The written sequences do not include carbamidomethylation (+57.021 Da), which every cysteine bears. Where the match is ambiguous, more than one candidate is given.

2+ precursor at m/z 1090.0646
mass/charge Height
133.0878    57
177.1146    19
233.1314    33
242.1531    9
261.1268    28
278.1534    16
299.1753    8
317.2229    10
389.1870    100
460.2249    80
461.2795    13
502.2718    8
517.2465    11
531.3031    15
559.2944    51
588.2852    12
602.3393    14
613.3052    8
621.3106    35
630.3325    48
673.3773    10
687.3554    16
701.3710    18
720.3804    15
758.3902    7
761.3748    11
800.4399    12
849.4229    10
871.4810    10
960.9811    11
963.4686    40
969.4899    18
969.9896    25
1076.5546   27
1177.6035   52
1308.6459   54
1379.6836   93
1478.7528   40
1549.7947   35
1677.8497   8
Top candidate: AGIPYQAVAMTINEVCGSGLK [0.99]
Formula: C94H155N25O30S2 | Calculated monoisotopic mass: 2178.0813 Da | Intensity explained: 85% | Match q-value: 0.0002 | Species: Carnobacterium maltaromaticum | Order not fixed by the main ion series: A1-I3, P4-Y5, G17-S18, G19-K21
Assignments: y3+ 317.2229 | y5+ 461.2795 | y6+ 621.3106 | y7+ 720.3804 | y8+ 849.4229 | y9+ 963.4686 | y10+ 1076.5546 | y11+ 1177.6035 | y12+ 1308.6459 | y13+ 1379.6836 | y14+ 1478.7528 | y15+ 1549.7947 | y16+ 1677.8497 | y18++ 969.4899 | b3+ 242.1531 | b5+ 502.2718 | b6+ 630.3325 | b7+ 701.3710 | b8+ 800.4399 | b9+ 871.4810 | y18-NH3++ 960.9811 | b6-NH3+ 613.3052 | a6+ 602.3393 | a7+ 673.3773 | internal-PY-CO 233.1314 | internal-PY 261.1268 | internal-QAV 299.1753 | internal-PYQ 389.1870 | internal-PYQA 460.2249 | internal-PYQAV 559.2944 | y18++ iso1 969.9896

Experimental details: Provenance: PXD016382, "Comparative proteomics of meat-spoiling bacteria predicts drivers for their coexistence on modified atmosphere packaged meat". The sample: material: bacterial cells; medium: meat simulation medium; time: exponential growth phase. Proteins were cut into peptides with trypsin. Measured on Q Exactive HF-X (HCD).